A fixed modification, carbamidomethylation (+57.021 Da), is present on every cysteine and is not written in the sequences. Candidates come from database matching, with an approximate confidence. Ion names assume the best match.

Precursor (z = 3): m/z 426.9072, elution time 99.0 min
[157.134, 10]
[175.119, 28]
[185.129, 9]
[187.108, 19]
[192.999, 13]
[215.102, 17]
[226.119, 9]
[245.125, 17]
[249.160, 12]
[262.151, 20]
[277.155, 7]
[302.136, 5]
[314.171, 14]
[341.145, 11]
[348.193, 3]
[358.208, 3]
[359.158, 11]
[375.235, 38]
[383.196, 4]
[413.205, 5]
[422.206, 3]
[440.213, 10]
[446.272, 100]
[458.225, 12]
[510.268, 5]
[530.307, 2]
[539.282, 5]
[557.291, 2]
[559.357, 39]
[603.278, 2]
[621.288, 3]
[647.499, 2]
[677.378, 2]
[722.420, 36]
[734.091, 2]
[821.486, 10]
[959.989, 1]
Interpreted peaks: internal LA-CO (157.134), y1 (175.119), internal LA (185.129), internal SV (187.108), internal VD (215.102), b3-H2O (226.119), y2-NH3 (245.125), internal YL-CO (249.160), y2 (262.151), internal YL (277.155), internal SVD (302.136), internal VDV (314.171), b4-H2O (341.145), internal YLA (348.193), y3-NH3 (358.208), b4 (359.158), y3 (375.235), b5-H2O (440.213), y4 (446.272), b5 (458.225), b6-H2O (539.282), b6 (557.291), y5 (559.357), y6 (722.420), y7 (821.486)
Best candidate: GSVDVVYLALSR
Confidence in the match: 99%
Alternative assignments: none in contention
Calculated mass: 1277.6980 Da
Error: +1.4 ppm
Bond coverage: 8 of 11
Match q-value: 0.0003
Observed mass: 1277.700 Da
Residues the ladder does not order: G1-D4

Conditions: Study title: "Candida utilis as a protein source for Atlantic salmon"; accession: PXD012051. Taxon: Salmo salar. Sample details: material: blood plasma. Digestion was done with trypsin. Analysis was carried out on Q Exactive.